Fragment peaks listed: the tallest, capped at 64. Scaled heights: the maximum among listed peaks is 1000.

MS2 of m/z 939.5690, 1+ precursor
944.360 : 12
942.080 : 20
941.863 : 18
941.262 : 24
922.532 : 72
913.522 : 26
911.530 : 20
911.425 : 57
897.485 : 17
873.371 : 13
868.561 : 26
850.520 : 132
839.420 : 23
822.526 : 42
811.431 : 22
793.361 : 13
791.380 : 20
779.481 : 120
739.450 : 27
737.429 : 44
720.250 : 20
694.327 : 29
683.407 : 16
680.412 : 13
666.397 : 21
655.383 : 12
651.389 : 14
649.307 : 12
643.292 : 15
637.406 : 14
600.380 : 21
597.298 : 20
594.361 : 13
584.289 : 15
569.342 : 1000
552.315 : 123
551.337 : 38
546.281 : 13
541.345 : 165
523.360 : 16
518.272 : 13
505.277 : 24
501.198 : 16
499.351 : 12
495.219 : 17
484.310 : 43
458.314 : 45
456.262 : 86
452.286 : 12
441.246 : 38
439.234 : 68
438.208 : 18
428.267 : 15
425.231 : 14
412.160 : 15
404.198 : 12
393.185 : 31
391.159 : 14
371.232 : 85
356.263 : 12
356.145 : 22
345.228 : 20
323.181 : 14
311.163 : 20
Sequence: KQAQIPLAA
ID confidence: very strong
Modifications: none | Precursor mass error: +7.2 ppm | Explained intensity: 69% | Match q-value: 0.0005 | Stretches of unproven order: K1-Q2, A3-Q4
Matched peaks:
371.23  y4
484.31  y5
683.41  y7
456.26  b4
569.34  b5
666.40  b6
779.48  b7
850.52  b8
439.23  b4-NH3
551.34  b5-H2O
552.32  b5-NH3
428.27  a4
541.35  a5
822.53  a8
922.53  prec-NH3
441.25  internal-QAQI
452.29  internal-QIPL

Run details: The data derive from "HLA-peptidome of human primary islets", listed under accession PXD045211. The sample was sourced from Homo sapiens. Experimental condition: material: pancreatic islets; clinical group: non-diabetic donor; treatment: none (untreated); extract: HLA class I-bound peptides (W6/32 immunoprecipitation). The experiment did not involve protease digestion of the sample. Recorded on timsTOF SCP.